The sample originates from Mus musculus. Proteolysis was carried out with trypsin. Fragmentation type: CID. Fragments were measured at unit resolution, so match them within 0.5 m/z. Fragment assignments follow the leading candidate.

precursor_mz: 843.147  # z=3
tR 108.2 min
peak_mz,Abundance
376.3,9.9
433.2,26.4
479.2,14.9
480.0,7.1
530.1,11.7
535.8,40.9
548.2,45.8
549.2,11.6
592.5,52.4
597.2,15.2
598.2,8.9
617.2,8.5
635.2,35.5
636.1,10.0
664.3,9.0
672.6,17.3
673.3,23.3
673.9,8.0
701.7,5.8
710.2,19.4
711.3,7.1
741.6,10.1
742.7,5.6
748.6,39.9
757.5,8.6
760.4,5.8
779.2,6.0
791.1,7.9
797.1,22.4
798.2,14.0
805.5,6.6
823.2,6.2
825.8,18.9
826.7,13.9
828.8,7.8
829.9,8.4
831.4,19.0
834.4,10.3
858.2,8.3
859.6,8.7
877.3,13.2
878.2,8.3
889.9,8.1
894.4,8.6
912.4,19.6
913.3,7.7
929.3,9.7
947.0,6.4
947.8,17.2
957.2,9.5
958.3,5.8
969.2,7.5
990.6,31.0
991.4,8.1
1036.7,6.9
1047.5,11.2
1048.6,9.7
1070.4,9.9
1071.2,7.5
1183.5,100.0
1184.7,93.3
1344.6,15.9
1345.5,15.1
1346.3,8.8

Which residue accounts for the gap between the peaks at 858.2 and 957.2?
The gap equals 99.0 and corresponds to valine (V), which has a residue mass of 99.1.

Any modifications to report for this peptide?
Reportable modification: yes; a TMT 6/10/11-plex tag on the N-terminus and a TMT 6/10/11-plex tag on K20.

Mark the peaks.
b9	1183.5
b9 M+1	1184.7
b9^2	592.5
y3	548.2
b8^2	535.8
y5	748.6
y4	635.2
y7 or b17^2	990.6
y2	433.2
y11^2	673.3
b14^2	825.8
y11	1344.6
y11 M+1	1345.5
y6	877.3
y3-18	530.1
y3 M+1	549.2
y8	1047.5
y4 M+1	636.1
b8	1070.4
y1	376.3
b7	957.2
y4-18	617.2
b6	858.2
y6 M+1	878.2
b8 M+1	1071.2
b16^2	947.0
b13-18^2	760.4
b7 M+1	958.3

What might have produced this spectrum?
(+229.16)-DDVIGEVLIPLSGIELSDGK(+229.16)
Confidence in the match: 99%

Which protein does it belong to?
Synaptotagmin-4 (Syt4, P40749), residues 251 to 270.

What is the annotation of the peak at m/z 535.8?
m/z 535.8 is labelled b8^2, which refers to the first 8 residues (DDVIGEVL), charge 2+.